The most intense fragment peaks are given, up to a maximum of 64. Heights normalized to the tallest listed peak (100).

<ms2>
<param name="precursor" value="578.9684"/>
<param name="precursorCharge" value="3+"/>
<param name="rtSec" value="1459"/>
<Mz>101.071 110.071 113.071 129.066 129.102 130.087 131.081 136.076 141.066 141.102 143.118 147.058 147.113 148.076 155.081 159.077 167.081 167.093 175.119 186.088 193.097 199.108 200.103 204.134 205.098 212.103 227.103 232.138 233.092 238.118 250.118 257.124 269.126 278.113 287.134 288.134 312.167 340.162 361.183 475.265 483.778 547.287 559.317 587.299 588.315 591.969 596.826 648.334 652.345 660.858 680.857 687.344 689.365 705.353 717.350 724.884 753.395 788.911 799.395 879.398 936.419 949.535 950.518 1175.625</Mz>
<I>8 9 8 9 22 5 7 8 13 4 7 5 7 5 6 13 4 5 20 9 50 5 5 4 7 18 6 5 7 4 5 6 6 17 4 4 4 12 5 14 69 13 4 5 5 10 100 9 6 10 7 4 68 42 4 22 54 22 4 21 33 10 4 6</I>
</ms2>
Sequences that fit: {"GTAGAGQPEPGPRPTSVR": 0.99}
Modifications: none
Chemical formula: C72H119N25O25
Intensity explained: 60%
Source protein: Enoyl-CoA hydratase domain-containing protein 3, mitochondrial (ECHDC3, A0A5F5PHP4)
Position in protein: 35-52
Protein's organism: Equus caballus
Order not fixed by the main ion series: G1-T2, P8-E9, P10-R13, P14-V17
Annotated peaks:
175.119: y1
559.317: y5
483.778: y9++
596.826: y11++
660.858: y12++
689.365: y13++
724.884: y14++
753.395: y15++
788.911: y16++
159.077: b2
287.134: b4
475.265: y9-NH3++
1175.625: y11-NH3
588.315: y11-NH3++
652.345: y12-NH3++
680.857: y13-NH3++
141.066: b2-H2O
212.103: b3-H2O
269.126: b4-H2O
340.162: b5-H2O
131.081: a2
129.066: internal AG
155.081: internal PG
186.088: internal GQ
199.108: internal PT
200.103: internal AGA
227.103: internal PE
257.124: internal AGQ
101.071: Imm-Q

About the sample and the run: Species: Equus caballus. The study examines how the proteome and transcriptome of the equine embryo change during maternal recognition of pregnancy. Embryos were collected by uterine flushing from mares on days 10 to 13 after ovulation, and proteins were compared mainly between small (≤5 mm) and large (≥7 mm) embryos. Digestion was done with trypsin. The mass spectrometer used was Q Exactive HF, with HCD as the fragmentation method.